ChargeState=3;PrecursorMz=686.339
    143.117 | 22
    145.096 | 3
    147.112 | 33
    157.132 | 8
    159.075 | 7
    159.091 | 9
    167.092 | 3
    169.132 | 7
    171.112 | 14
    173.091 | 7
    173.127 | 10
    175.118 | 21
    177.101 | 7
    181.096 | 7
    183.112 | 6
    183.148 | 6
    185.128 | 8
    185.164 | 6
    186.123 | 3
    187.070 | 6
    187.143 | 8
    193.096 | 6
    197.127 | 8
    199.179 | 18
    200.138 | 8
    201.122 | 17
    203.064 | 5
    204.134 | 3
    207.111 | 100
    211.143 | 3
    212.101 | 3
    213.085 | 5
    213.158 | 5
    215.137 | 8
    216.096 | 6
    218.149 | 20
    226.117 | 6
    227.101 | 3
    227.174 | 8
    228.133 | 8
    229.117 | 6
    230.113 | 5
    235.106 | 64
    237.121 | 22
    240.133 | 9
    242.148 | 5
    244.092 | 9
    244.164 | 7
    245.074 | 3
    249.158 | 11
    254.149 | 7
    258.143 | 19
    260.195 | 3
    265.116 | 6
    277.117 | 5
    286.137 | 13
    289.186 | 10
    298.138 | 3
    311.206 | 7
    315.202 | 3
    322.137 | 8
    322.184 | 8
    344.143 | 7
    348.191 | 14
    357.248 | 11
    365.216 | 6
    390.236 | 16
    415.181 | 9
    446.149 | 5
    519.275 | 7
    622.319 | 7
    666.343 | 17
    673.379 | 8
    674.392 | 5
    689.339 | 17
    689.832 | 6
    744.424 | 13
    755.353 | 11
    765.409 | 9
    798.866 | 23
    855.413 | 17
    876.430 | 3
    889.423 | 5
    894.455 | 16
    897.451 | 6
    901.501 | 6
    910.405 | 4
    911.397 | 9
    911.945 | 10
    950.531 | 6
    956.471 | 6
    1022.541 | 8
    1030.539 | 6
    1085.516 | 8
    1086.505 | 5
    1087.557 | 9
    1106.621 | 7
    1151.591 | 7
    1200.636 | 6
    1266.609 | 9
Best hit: AYLLSDQDEKEVFETAAK
Probability correct: 99%
Competing matches: none
Mods: none | Molecular formula: C91H141N21O33 | Calculated mass: 2056.0001 Da | Intensity explained: 51% | Bonds covered: 15 of 17 | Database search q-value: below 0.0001 | Protein's organism: Phaeodactylum tricornutum | Order taken from the database: A1-Y2, D6-Q7
Fragment annotation: y3++ = 145.10, y1 = 147.11, internal TA = 173.09, internal LL-CO = 199.18, y2-H2O = 200.14, y2-NH3 = 201.12, internal SD = 203.06, a2 = 207.11, internal DQ-CO = 216.10, y2 = 218.15, internal LL = 227.17, internal EV = 229.12, b2 = 235.11, internal EK-H2O = 240.13, internal DQ = 244.09, internal DE = 245.07, internal EK = 258.14, internal FE = 277.12, y3 = 289.19, b3 = 348.19, y4 = 390.24, internal SDQD = 446.15, y5 = 519.28, y6 = 666.34, y13++ = 755.35, y7 = 765.41, y14++ = 798.87, y15++ = 855.41, y8-H2O = 876.43, y8 = 894.46, y16++ = 911.95, y9 = 1022.54, y10 = 1151.59, y11 = 1266.61
Likely interfering peptide: VALDDLAGSTAPLK [z=2] - b2 = 171.11, y2 = 260.20, y3 = 357.25, y7 = 673.38, y8 = 744.42, y11 = 1087.56, y12 = 1200.64

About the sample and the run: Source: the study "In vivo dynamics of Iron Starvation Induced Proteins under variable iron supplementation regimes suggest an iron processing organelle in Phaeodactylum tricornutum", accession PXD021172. Material from Phaeodactylum tricornutum was analysed. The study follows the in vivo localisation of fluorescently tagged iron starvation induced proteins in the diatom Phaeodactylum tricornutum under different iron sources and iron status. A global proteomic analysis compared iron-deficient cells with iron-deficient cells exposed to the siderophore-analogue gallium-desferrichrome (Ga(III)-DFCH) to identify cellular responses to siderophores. Recorded for this sample: material: cells. enzyme=trypsin. Run on Q Exactive Plus.